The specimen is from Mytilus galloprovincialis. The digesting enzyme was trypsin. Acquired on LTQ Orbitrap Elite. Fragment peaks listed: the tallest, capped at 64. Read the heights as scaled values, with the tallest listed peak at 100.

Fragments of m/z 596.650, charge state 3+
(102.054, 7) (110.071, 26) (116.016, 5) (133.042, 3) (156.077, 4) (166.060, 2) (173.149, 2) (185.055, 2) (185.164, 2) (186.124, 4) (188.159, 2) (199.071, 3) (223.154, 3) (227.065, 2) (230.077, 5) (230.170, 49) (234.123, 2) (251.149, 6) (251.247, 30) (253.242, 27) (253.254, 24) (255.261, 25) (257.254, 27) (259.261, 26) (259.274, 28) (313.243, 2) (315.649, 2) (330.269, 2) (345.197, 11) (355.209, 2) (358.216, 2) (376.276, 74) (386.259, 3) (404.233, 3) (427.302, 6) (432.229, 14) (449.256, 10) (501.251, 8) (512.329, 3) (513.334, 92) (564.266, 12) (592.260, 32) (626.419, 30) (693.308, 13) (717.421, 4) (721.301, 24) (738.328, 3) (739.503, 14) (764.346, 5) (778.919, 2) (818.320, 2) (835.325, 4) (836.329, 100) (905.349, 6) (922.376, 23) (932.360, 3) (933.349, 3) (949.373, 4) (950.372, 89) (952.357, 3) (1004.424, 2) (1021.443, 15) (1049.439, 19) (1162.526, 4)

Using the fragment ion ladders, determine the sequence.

Given a precursor m/z of 596.650 and a charge of 3+, the neutral mass equals 1786.928 Da.

y ladder from the C-terminus, baseline water + proton = 19.018:
y1 376.276: +357.258 = K(+229.16)
y2 513.334: +137.058 = H
y3 626.419: +113.085 = L/I
y4 739.503: +113.084 = L/I
The last y ion falls 1048.43 short of MH+, which corresponds to a gap (residues unknown)

From a start of one proton (1.007), the b ions read from the N-terminal end:
b1 345.197: +344.190 = D with the terminal +229.16
b2 432.229: +87.032 = S
b3 592.260: +160.031 = C(+57.02)
b4 721.301: +129.041 = E
b5 836.329: +115.028 = D
b6 950.372: +114.043 = N
b7 1049.439: +99.067 = V
b8 1162.526: +113.087 = L/I
From the final b ion to the full peptide (MH+, water subtracted): 607.40 = a gap (residues unknown)

The matched peptide is (+229.16)-DSC(+57.02)EDNVLLHK(+229.16), calculated mass 1786.929 Da. The masses do not tell L from I, so that choice is not read from the ladders.

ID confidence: high, 99%
Fragment assignments: 836.329 b5 | 513.334 y2 | 950.372 b6 | 376.276 y1 | 230.170 intact tag | 592.260 b3 | 626.419 y3 | 110.071 H immonium | 721.301 b4 | 922.376 a6 | 1049.439 b7 | 1021.443 a7 | 739.503 y4 | 432.229 b2 | 693.308 a4 | 564.266 a3 | 345.197 b1 | 102.054 E immonium | 251.149 internal-LH | 230.077 internal-DN | 1162.526 b8 | 404.233 a2 | 933.349 b6-NH3 | 133.042 C(cam) immonium | 223.154 internal-LH-CO | 932.360 b6-H2O | 818.320 b5-H2O